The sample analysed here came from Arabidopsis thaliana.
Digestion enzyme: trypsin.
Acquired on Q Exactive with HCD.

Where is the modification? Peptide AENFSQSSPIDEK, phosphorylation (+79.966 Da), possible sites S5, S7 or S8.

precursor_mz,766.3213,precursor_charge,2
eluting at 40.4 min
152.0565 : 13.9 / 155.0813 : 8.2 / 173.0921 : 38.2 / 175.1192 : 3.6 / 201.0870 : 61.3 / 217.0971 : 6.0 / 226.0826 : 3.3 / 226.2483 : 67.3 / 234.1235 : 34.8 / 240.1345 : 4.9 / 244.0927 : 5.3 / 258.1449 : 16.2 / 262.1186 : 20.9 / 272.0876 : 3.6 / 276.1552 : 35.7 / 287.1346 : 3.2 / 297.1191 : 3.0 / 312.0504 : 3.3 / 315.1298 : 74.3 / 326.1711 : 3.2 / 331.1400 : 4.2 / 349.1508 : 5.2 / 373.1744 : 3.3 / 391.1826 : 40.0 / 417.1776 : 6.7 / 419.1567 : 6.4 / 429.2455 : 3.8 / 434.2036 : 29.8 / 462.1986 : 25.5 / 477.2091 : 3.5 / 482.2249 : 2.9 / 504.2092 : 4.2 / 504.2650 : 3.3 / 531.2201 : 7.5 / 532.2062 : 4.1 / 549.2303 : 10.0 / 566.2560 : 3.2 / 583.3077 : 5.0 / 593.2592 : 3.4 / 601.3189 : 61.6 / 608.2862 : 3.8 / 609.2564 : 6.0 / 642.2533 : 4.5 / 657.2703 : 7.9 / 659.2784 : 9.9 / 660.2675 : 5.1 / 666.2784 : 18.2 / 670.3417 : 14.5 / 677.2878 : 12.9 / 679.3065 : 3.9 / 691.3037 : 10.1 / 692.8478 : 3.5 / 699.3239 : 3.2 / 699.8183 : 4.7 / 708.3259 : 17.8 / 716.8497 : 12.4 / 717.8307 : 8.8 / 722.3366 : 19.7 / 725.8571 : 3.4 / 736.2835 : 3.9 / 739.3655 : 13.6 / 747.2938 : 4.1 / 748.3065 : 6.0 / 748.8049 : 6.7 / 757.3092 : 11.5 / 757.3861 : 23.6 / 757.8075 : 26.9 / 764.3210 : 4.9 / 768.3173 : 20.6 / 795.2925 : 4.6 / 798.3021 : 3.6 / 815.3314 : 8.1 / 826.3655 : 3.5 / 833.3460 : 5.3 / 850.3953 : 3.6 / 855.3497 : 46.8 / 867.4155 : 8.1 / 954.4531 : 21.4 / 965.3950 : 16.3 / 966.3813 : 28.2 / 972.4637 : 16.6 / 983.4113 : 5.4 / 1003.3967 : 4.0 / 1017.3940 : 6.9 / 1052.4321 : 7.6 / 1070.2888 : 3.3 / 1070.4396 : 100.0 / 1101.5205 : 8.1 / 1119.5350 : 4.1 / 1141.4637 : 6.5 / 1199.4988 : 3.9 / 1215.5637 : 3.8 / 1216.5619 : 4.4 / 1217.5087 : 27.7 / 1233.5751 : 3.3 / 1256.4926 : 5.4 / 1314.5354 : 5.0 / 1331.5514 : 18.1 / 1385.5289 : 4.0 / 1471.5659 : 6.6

With the modification at S8, the peptide reads AENFSQSS[Phospho]PIDEK. S8 accounts for b7 at 764.3210 and y6 at 768.3173, which S7 cannot do. On the basis of b6 at 677.2878, y6 at 768.3173 and y7 at 855.3497, the site that fits is S8, not S5.

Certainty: secure
Explained peaks:
276.1552 → y2
391.1826 → y3
504.2650 → y4
601.3189 → y5
768.3173 → y6
855.3497 → y7
983.4113 → y8
1070.4396 → y9
1217.5087 → y10
609.2564 → y10²⁺
1331.5514 → y11
666.2784 → y11²⁺
201.0870 → b2
315.1298 → b3
462.1986 → b4
549.2303 → b5
677.2878 → b6
764.3210 → b7
1141.4637 → b10
1256.4926 → b11
1385.5289 → b12
258.1449 → y2-H2O
373.1744 → y3-H2O
583.3077 → y5-H2O
670.3417 → y6-H3PO4
965.3950 → y8-H2O
966.3813 → y8-NH3
972.4637 → y9-H3PO4
1052.4321 → y9-H2O
1119.5350 → y10-H3PO4
1199.4988 → y10-H2O
1233.5751 → y11-H3PO4
1314.5354 → y11-NH3
657.2703 → y11-H2O²⁺
297.1191 → b3-H2O
531.2201 → b5-H2O
532.2062 → b5-NH3
659.2784 → b6-H2O
660.2675 → b6-NH3
747.2938 → b7-NH3
833.3460 → b8-H3PO4
173.0921 → a2
287.1346 → a3
434.2036 → a4
757.3092 → precursor-H2O²⁺
757.8075 → precursor-NH3²⁺
226.0826 → EN-H2O internal
234.1235 → NF-CO internal
244.0927 → EN internal
262.1186 → NF internal
326.1711 → PID internal
331.1400 → NFS-H2O internal
349.1508 → NFS internal
477.2091 → NFSQ internal